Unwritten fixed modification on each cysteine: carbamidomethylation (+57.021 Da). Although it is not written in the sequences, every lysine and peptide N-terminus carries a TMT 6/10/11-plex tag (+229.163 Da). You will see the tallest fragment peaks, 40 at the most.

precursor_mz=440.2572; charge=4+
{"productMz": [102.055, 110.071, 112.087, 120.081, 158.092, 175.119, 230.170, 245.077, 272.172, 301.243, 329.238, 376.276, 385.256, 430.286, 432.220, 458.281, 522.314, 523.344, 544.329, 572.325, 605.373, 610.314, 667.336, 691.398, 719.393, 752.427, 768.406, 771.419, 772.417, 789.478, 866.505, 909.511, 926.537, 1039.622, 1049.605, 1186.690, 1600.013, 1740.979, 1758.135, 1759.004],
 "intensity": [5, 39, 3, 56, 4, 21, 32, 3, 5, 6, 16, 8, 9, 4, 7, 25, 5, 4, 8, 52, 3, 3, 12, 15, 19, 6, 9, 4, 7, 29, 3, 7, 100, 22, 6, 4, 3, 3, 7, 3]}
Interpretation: VENFIHKQER
Match confidence: 99%
Precursor error: +0.4 ppm; Explained intensity: 83%; Protein: Phosphatidylinositol transfer protein alpha isoform (PITPNA, Q00169); Residues: 209-218; Protein's organism: Homo sapiens; Order not fixed by the main ion series: Q8-E9
Matched peaks: 926.537 = y5, 120.081 = imm(F), 572.325 = b3, 110.071 = imm(H), 230.170 = whole tag, 789.478 = y4, 458.281 = b2, 1039.622 = y6, 175.119 = y1, 719.393 = b4, 329.238 = b1, 691.398 = a4, 544.329 = a3, 909.511 = y5-NH3, 432.220 = y3, 301.243 = a1, 752.427 = HKQE internal, 102.055 = imm(E), 430.286 = a2, 1186.690 = y7, 158.092 = y1-NH3, 112.087 = imm(R-NH3)

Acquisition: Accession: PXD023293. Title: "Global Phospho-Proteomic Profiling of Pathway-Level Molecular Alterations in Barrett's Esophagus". The sample is from Homo sapiens. The sample: material: esophageal biopsy; multiplexed: Barrett's esophagus, paired adjacent normal and non-Barrett's control biopsies. The proteins underwent trypsin digestion. The instrument was Q Exactive HF-X. Peaks come from MaxQuant's processed lists, in which most multiply charged fragments are given as 1+.